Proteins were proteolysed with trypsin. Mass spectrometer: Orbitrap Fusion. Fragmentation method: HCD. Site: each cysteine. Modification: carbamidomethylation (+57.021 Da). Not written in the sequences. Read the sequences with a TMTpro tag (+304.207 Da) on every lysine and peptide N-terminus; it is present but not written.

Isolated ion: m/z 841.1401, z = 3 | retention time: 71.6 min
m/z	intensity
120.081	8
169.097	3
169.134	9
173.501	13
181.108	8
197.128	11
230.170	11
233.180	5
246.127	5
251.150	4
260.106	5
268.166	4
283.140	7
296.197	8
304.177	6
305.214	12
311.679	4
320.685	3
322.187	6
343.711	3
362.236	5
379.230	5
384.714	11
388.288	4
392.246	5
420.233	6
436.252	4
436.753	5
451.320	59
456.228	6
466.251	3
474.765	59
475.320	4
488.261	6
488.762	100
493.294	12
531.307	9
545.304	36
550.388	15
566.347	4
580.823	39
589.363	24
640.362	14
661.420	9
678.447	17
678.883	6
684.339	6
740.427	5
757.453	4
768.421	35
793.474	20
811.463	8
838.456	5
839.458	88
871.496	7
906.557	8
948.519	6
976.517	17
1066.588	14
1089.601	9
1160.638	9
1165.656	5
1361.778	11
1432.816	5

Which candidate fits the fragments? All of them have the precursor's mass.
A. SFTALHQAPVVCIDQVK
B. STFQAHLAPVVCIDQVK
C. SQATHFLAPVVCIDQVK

Candidate B: STFQAHLAPVVCIDQVK.

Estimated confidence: 99%
Ions assigned: immonium F (120.081); int AP (169.097); int PV-28 (169.134); int PV (197.128); int HL (251.150); int VC (260.106); int APV (268.166); int PVV (296.197); intact tag (305.214); int AHL (322.187); b1 (392.246); y1 (451.320); int PVVC (456.228); b6(2+) (488.762); b2 (493.294); b7(2+) (545.304); y2 (550.388); b8(2+) (580.823); b3 (640.362); y3-17 (661.420); y3 (678.447); b10(2+) (678.883); int PVVCID (684.339); a4 (740.427); b4 (768.421); y4 (793.474); a5 (811.463); b5 (839.458); y5 (906.557); a6 (948.519); b6 (976.517); y6 (1066.588); b7 (1089.601); b8 (1160.638); y7 (1165.656); y9 (1361.778); y10 (1432.816)